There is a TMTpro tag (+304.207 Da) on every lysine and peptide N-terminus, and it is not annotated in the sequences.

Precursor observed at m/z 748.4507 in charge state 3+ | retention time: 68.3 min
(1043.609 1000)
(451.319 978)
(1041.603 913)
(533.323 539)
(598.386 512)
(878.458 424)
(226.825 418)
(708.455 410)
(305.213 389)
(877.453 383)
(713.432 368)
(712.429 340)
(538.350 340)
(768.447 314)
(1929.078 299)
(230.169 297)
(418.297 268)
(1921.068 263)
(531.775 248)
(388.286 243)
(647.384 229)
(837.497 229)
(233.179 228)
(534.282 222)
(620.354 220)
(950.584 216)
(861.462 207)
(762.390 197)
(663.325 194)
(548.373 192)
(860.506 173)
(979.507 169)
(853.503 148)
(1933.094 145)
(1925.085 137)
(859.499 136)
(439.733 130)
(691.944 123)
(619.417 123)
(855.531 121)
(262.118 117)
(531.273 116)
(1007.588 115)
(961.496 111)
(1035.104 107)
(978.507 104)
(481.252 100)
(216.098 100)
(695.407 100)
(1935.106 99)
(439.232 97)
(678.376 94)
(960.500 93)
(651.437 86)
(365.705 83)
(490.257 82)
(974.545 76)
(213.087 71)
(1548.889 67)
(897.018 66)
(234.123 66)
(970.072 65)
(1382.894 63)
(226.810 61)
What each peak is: 451.319 (y1) | 538.350 (y2) | 651.437 (y3) | 708.455 (y4) | 837.497 (y5) | 950.584 (y6) | 1382.894 (y7) | 691.944 (y7++) | 855.531 (y10++) | 534.282 (b3) | 663.325 (b4) | 762.390 (b5) | 861.462 (b6) | 647.384 (b7++) | 768.447 (b9++) | 853.503 (b11++) | 897.018 (b12++) | 695.407 (b8-NH3++) | 305.213 (tag ion)
Call: GGDEVVKLEGLSK
ID confidence: near certain, 99%
Mods: only the fixed ones
Molecular formula: C81[13C]21H174N18[15N]6O30
Cleavages seen: 10 of 12
Protein: ABC transporter, ATP-binding protein (Bd1414, Q6MN48)
Residues: 321-333
Another precursor seems to contribute: LDSQETTSTNFNFK (3+), giving 533.323 (b2) | 598.386 (y2) | 620.354 (b3) | 712.429 (y3) | 859.499 (y4) | 877.453 (b5) | 978.507 (b6)

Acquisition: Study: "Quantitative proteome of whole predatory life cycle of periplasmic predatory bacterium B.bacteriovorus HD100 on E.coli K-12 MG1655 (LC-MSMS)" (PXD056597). Species: Bdellovibrio bacteriovorus HD100. Experimental condition: strain: HD100 and K-12 MG1655; material: cell pellet; genotype: wild type; medium: Ca/HEPES buffer. The peptides come from proteins digested with trypsin. What were the spectra measured on? Orbitrap Fusion Lumos.